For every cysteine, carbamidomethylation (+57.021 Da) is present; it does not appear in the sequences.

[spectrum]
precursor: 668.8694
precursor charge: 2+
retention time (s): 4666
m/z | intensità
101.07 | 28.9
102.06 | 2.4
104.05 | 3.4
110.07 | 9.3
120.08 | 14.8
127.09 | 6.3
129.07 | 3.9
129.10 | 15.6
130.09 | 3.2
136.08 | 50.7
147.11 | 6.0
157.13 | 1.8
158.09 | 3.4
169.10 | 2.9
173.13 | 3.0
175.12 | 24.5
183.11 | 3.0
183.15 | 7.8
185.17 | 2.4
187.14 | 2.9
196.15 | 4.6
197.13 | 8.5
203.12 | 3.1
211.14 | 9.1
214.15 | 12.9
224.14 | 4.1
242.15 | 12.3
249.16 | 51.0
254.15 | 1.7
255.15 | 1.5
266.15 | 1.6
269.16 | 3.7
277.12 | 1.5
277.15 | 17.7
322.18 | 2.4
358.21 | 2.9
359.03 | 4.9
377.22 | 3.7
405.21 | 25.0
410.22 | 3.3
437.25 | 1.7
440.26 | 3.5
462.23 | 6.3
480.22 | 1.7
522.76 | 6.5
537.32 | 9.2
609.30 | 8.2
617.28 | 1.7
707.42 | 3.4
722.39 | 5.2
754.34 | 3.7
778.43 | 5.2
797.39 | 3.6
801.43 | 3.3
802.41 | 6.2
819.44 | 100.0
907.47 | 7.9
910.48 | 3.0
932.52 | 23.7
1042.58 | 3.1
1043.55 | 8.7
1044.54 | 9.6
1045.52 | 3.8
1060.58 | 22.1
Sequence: YIQLPLFSAER
Confidence in the match: 0.99
Modified residues: none
Chemical formula: C63H97N15O17
Theoretical neutral mass: 1335.7187 Da
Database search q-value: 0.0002
Protein: Signal recognition particle subunit SRP68 (DPMN_025743, A0A9D4RC41)
Location: 48-58
Protein's organism: Dreissena polymorpha
Measured neutral mass: 1335.724 Da
Annotation: 175.12 [y_1 +R]; 462.23 [y_4 +SAE]; 609.30 [y_5 +F]; 722.39 [y_6 +L]; 819.44 [y_7 +P]; 410.22 [y_7 2+]; 932.52 [y_8 +L]; 1060.58 [y_9 +Q]; 277.15 [b_2 +YI]; 405.21 [b_3 +Q]; 158.09 [y_1-NH3]; 801.43 [y_7-H2O]; 802.41 [y_7-NH3]; 1042.58 [y_9-H2O]; 1043.55 [y_9-NH3]; 249.16 [a_2]; 377.22 [a_3]; 183.15 [internal-LP-CO]; 211.14 [internal-LP]; 214.15 [internal-IQ-CO]; 242.15 [internal-IQ]; 358.21 [internal-PLF]; 101.07 [imm. Q]; 102.06 [imm. E]; 120.08 [imm. F]; 136.08 [imm. Y]

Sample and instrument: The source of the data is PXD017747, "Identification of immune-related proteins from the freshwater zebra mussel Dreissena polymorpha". Organism: Dreissena polymorpha. Proteins were cut into peptides with trypsin. Tandem mass spectra were obtained on Q Exactive HF.